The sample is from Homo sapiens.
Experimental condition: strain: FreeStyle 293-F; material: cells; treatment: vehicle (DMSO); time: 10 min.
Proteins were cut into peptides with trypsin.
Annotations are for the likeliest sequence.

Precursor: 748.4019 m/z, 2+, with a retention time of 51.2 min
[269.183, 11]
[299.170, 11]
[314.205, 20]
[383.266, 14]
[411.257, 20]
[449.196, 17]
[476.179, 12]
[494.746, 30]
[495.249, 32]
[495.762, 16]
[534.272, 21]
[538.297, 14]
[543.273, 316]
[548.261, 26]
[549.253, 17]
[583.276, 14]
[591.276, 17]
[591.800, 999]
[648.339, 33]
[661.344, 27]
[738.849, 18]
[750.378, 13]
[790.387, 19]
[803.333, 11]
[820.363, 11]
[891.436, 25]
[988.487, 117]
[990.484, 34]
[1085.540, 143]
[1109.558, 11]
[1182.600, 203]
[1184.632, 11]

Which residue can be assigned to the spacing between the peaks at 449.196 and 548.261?
It works out to 99.065, which fits valine (V) (residue mass 99.068).

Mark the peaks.
b3 = 314.205, a4 = 383.266, b4 = 411.257, y3 = 449.196, y8^2+ = 494.746, y8^2+ 13C = 495.249, y9-H2O^2+ = 534.272, y9^2+ = 543.273, y4 = 548.261, y10^2+ = 591.800, y11^2+ = 648.339, y5 = 661.344, y6 = 790.387, y7 = 891.436, y8 = 988.487, y9 = 1085.540, y10 = 1182.600

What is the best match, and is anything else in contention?
SLLPPPTELVC(cam)NR - 0.99

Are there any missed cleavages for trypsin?
None.

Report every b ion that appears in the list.
b3 and b4.

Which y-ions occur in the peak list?
y3, y4, y5, y6, y7, y8, y9, y10 and y11.

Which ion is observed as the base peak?
At m/z 591.800: y10^2+, corresponding to the last 10 residues (PPPTELVCNR), charge 2+.